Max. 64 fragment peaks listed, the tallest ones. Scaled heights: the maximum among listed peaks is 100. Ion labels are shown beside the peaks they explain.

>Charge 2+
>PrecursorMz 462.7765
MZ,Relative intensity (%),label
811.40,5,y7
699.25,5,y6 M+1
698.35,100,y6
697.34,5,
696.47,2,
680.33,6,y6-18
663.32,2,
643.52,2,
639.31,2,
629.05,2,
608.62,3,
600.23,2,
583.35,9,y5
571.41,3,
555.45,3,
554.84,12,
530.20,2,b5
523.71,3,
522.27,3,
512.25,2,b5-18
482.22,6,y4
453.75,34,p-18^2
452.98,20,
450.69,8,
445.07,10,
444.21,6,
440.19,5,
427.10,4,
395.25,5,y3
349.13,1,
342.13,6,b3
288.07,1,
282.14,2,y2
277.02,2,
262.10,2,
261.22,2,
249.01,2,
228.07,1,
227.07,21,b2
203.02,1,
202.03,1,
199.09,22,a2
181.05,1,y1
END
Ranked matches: {"IIDTSLTR(+6.02)": 0.99}
Modifications: a heavy SILAC label on R8
Monoisotopic mass: 923.5383 Da
Bonds covered: 7 of 7
Order not shown by the fragments: none

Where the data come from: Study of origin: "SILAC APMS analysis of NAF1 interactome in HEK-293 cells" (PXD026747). The biological material was derived from Homo sapiens. Sample conditions: strain: Flp-In T-REx 293; material: cells; time: 3 h induction. Digestion enzyme: trypsin. What were the spectra measured on? LTQ Orbitrap Elite. MS2 resolution: low (0.5 m/z tolerance).